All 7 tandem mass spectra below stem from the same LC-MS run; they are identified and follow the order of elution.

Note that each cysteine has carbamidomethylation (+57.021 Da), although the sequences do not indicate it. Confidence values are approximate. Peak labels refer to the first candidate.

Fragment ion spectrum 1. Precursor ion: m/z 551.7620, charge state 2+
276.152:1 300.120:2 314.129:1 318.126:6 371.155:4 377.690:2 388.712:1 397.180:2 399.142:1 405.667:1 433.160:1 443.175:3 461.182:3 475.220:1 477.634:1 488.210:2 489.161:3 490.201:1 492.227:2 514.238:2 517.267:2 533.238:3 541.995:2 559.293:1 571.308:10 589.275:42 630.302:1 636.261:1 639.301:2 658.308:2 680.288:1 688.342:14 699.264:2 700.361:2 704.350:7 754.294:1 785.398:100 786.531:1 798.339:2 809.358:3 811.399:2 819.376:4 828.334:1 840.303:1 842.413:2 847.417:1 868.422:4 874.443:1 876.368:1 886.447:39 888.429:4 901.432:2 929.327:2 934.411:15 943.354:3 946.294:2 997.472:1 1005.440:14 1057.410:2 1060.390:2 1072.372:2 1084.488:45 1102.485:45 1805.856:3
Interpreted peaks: 276.152 (y2 +EK); 492.227 (y4 +SE); 589.275 (y5 +P); 688.342 (y6 +V); 785.398 (y7 +P); 886.447 (y8 +T); 318.126 (b3 +SET); 514.238 (b5 +PV); 868.422 (y8-H2O); 997.472 (y9-H2O); 300.120 (b3-H2O); 809.358 (b8-H2O); 314.129 (int PSE); 443.175 (int PSEE)
Ranked matches:
1) SETPVPSEEK, probability 99%
Chemical formula: C46H75N11O20; Precursor mass error: -8.6 ppm; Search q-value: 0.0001; Source protein: PDZ GRASP-type domain-containing protein (PDIGIT_LOCUS11582, A0A9W4UMK1)

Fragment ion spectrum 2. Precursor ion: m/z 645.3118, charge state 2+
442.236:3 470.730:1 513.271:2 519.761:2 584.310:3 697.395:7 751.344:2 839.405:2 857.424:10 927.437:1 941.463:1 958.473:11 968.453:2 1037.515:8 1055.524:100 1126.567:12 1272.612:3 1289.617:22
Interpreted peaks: 442.236 (y4); 513.271 (y5 +A); 584.310 (y6 +A); 697.395 (y7 +I); 857.424 (y8 +C); 958.473 (y9 +T); 1055.524 (y10 +P); 1126.567 (y11 +A); 839.405 (y8-H2O); 470.730 (y9-H2O 2+); 1037.515 (y10-H2O); 1289.617 (parent)
Ranked matches:
1) YAPTCIAAHGTK, probability 99%
Chemical formula: C56H88N16O17S; Precursor mass error: -11.1 ppm; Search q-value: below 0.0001; Source protein: Uncharacterized protein (PDIGIT_LOCUS8140, A0A9W4UG25)

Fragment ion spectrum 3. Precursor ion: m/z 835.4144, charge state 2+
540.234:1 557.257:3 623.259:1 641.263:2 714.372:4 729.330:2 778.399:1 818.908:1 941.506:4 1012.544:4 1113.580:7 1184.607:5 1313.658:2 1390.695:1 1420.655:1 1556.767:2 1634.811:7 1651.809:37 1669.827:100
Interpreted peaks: 714.372 (y6); 941.506 (y8 +NL); 1012.544 (y9 +A); 1113.580 (y10 +T); 1184.607 (y11 +A); 1313.658 (y12 +E); 557.257 (b5); 729.330 (b7 +TA); 540.234 (b5-NH3); 641.263 (b6-NH3); 1669.827 (parent)
Ranked matches:
1) QLDEATANLTELHSK, probability 90%
Chemical formula: C70H116N20O27; Precursor mass error: -10.6 ppm; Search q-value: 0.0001; Source protein: methylcrotonoyl-CoA carboxylase (PDIGIT_LOCUS3134, A0A9W4U592)

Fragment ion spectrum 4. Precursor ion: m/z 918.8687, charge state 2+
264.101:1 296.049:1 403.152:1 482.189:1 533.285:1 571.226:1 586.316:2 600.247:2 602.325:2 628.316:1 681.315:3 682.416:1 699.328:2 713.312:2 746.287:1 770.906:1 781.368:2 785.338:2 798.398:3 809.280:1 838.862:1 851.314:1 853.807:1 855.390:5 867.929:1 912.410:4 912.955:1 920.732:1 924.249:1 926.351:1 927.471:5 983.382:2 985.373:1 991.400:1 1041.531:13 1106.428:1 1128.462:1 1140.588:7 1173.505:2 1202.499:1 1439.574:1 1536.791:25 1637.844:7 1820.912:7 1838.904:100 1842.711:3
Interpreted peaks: 403.152 (b4); 571.226 (b6 +PA); 713.312 (b8 +AA); 855.390 (b10 +AA); 912.410 (b11 +G); 1128.462 (b13 +ES); 1106.428 (y11-H2O); 482.189 (b5-H2O)
Ranked matches:
1) SDEAPAAAAAGESAM(+15.99)EEVD, probability 90%
Chemical formula: C72H113N19O35S; Precursor mass error: -7.5 ppm; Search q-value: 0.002; Source protein: Histidine kinase/HSP90-like ATPase domain-containing protein (PDIGIT_LOCUS8746, A0A9W4XS87)

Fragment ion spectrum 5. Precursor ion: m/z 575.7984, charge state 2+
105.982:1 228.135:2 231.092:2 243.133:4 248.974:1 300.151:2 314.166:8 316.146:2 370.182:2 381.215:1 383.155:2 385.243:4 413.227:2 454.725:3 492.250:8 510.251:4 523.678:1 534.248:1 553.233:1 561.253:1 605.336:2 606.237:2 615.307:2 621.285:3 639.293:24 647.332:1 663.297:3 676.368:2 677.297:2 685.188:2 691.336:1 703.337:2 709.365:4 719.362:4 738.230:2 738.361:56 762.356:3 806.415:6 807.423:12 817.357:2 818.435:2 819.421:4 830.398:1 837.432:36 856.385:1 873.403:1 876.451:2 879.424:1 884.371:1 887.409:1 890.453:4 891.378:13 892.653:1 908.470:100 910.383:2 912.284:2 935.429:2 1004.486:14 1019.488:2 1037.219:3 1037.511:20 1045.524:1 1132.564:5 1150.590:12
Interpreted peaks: 510.251 (y4); 639.293 (y5 +E); 738.361 (y6 +V); 837.432 (y7 +V); 908.470 (y8 +A); 1037.511 (y9 +E); 243.133 (b2 +LE); 314.166 (b3 +A); 1004.486 (b9); 492.250 (y4-H2O); 621.285 (y5-H2O); 819.421 (y7-H2O); 890.453 (y8-H2O); 1019.488 (y9-H2O); 1150.590 (parent); 300.151 (int EAV); 316.146 (int VES)
Ranked matches:
1) LEAVVESFEK, probability 99%
Chemical formula: C52H83N11O18; Precursor mass error: -8.3 ppm; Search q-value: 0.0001; Source protein: Uncharacterized protein (PDIGIT_LOCUS3783, A0A9W4XGE8)

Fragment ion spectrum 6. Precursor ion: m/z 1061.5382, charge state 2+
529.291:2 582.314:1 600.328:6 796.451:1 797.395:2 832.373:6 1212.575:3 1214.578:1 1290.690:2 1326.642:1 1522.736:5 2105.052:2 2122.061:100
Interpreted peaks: 832.373 (y8); 1212.575 (y12); 1326.642 (y13 +N); 1522.736 (y15 +PV); 797.395 (y16 2+ +A); 529.291 (b5); 600.328 (b6 +A); 796.451 (b8 +PV); 1290.690 (b13); 582.314 (b6-H2O); 2122.061 (parent)
Ranked matches:
1) SNTIIAPVNPSPVPGSEASER, probability 90%
Chemical formula: C90H148N26O33; Precursor mass error: -3.9 ppm; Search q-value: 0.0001; Source protein: Nucleoprotein TPR/MLP1 domain-containing protein (PDIGIT_LOCUS3805, A0A9W4U7B5)

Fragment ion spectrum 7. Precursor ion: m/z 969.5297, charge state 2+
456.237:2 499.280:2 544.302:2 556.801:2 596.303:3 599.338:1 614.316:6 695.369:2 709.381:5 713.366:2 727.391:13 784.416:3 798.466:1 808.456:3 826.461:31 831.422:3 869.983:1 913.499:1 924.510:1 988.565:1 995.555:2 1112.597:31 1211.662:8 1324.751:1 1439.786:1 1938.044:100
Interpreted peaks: 831.422 (y7); 1112.597 (y10 +PAL); 556.801 (y10 2+); 1211.662 (y11 +V); 1324.751 (y12 +I); 1439.786 (y13 +D); 784.416 (y14 2+ +Q); 499.280 (b5); 614.316 (b6 +D); 727.391 (b7 +I); 826.461 (b8 +V); 596.303 (b6-H2O); 709.381 (b7-H2O); 808.456 (b8-H2O); 798.466 (a8); 1938.044 (parent)
Ranked matches:
1) ISAVQDIVPALEASQQLR, probability 90%
Chemical formula: C84H144N24O28; Precursor mass error: -6.9 ppm; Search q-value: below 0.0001; Source protein: Heat shock protein 60 (PDIGIT_LOCUS6736, A0A9W4UG47)

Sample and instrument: The sample is from Periconia digitata. Sample details: strain: Y3 (CNCM I-4278); material: mycelium. Digestion was done with trypsin. The instrument was timsTOF Pro.